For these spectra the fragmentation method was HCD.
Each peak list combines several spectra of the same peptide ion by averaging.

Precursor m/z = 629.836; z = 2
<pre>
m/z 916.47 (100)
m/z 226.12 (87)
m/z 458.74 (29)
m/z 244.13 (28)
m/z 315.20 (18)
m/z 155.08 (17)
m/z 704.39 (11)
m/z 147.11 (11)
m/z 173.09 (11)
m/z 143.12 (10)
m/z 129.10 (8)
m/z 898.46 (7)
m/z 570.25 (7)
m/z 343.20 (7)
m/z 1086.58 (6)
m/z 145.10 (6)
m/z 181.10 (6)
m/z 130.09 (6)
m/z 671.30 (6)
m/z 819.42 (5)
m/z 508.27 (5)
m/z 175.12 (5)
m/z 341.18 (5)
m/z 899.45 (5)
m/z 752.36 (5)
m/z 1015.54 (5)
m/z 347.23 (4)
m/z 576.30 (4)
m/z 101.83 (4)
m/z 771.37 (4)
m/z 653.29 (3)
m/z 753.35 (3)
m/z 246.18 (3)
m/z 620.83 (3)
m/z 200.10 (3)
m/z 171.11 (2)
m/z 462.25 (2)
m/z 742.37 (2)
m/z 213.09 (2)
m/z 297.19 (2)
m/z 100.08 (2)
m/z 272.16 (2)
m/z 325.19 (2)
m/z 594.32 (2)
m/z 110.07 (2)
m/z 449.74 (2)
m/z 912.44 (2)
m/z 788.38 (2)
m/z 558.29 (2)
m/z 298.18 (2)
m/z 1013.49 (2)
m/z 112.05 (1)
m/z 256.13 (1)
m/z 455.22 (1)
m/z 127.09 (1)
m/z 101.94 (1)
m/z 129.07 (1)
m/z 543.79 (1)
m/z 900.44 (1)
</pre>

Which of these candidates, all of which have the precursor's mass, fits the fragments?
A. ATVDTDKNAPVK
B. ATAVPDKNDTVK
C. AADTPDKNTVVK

B. Matches among the b and y ions: 10 for A, 19 for B and 4 for C.

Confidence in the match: 99%
Fragment ions:
916.47  y8
226.12  b3-H2O
458.74  y8++
244.13  b3
315.20  a4
155.08  b2-H2O
704.39  y6
147.11  y1
173.09  b2
143.12  int. AV-CO
129.10  y1-H2O
898.46  y8-H2O
570.25  int. PDKND
343.20  b4
1086.58  y10
145.10  a2
130.09  y1-NH3
671.30  int. PDKNDT
819.42  y7
508.27  y9++
341.18  int. PDK
899.45  y8-NH3
1015.54  y9
347.23  y3
576.30  y5
246.18  y2
620.83  prec-H2O++
171.11  int. AV
462.25  y4
213.09  int. PD
272.16  int. TAV
325.19  b4-H2O
594.32  y11++
449.74  y8-H2O++
912.44  b9
558.29  y5-H2O
1013.49  b10
455.22  int. PDKN
543.79  y10++
900.44  y8-NH3 isotope